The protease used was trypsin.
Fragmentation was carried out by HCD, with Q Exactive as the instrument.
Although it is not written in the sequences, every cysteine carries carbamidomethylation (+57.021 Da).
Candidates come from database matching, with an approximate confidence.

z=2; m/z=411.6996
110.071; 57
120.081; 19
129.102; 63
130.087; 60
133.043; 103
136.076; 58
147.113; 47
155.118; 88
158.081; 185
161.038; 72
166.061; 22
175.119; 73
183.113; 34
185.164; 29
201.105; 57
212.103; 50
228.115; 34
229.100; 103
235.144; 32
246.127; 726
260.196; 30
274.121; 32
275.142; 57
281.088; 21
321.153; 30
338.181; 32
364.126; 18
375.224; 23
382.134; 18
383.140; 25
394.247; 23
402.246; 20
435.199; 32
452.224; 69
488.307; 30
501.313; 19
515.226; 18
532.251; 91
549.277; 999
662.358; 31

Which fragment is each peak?
175.119 y1; 402.246 y4; 549.277 y5; 275.142 y5(2+); 662.358 y6; 274.121 b2; 532.251 y5-NH3; 133.043 a1; 246.127 a2

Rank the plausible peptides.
{"CLM(ox)GLGR": "85%"}

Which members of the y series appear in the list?
y1, y4, y5 and y6.

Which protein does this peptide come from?
Beta-defensin 129 (DEFB129, Q9H1M3), residues 27 to 33.

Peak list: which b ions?
b2.